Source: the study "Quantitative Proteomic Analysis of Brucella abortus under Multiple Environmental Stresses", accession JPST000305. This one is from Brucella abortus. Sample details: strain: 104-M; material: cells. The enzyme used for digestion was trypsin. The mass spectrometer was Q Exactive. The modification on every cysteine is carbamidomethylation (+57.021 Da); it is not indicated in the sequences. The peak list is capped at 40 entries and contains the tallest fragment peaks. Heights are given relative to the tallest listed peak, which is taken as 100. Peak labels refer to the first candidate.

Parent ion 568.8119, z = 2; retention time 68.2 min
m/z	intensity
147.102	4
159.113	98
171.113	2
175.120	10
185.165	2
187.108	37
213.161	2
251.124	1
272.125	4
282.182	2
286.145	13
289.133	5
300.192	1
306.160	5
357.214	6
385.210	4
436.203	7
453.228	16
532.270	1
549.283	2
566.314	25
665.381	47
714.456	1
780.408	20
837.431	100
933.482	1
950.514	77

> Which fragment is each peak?
175.120 [y1 +R], 306.160 [y2 +M], 453.228 [y3 +F], 566.314 [y4 +L], 665.381 [y5 +V], 780.408 [y6 +D], 837.431 [y7 +G], 950.514 [y8 +I], 187.108 [b2 +SV], 300.192 [b3 +I], 357.214 [b4 +G], 289.133 [y2-NH3], 436.203 [y3-NH3], 549.283 [y4-NH3], 933.482 [y8-NH3], 282.182 [b3-H2O], 159.113 [a2], 171.113 [int(IG)], 185.165 [int(VI-CO)], 213.161 [int(VI)], 272.125 [int(GDV)], 385.210 [int(VIGD)]

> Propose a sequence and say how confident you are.
SVIGDVLFMR [near certain]

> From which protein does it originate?
Uncharacterized protein (BruAb1_0739, Q57E21), residues 2 to 11.

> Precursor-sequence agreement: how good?
The calculated m/z is 568.8103, so the error is +2.9 ppm.